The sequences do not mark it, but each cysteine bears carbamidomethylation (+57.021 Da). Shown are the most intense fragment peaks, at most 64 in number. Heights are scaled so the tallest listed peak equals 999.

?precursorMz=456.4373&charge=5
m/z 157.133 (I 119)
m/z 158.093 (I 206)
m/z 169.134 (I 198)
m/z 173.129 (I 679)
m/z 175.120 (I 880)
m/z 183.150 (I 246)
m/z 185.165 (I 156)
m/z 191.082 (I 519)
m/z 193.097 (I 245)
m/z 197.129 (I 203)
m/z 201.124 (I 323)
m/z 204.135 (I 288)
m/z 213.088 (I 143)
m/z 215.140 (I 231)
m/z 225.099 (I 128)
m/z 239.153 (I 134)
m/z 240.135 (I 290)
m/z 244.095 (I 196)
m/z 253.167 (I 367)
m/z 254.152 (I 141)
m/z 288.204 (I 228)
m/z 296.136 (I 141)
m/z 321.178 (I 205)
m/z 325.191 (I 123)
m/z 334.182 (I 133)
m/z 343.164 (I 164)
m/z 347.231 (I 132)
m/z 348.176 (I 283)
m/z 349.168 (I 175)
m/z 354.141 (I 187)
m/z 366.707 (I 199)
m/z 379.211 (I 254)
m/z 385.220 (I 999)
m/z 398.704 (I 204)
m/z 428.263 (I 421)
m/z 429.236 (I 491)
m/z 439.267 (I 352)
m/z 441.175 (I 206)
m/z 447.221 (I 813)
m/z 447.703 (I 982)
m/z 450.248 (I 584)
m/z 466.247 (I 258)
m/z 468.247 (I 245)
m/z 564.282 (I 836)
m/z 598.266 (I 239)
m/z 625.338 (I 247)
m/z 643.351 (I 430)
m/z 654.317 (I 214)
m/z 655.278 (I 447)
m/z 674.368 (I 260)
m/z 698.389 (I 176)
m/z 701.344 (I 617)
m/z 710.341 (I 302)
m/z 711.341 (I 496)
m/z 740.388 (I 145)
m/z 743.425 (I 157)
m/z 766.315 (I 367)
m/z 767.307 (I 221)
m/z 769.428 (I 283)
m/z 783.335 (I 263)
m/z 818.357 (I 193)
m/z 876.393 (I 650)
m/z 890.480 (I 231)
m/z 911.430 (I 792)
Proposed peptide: AGHTVIGYDRNPDLADVHSLK - 90%
Elemental formula: C99H156N30O32 | Theoretical neutral mass: 2277.1502 Da | Mass error: -0.0 ppm | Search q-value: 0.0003 | Organism: Streptomyces rimosus | Observed mass: 2277.150 Da | Residues whose order the peaks leave open: A1-V5, I6-Y8, D9-L14, D16-H18, S19-K21
What each peak is:
347.23  y3+
698.39  y6+
769.43  y7+
385.22  y7++
740.39  y13++
466.25  b5+
674.37  y12-NH3++
349.17  b4-H2O+

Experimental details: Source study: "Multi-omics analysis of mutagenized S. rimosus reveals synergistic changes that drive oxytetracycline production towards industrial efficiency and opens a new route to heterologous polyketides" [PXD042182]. In terms of species, the sample is from Streptomyces rimosus subsp. rimosus. The digest was prepared with trypsin. Data were collected on Q Exactive HF. Where isotope peaks gave a fragment's charge, it was converted to its singly charged m/z.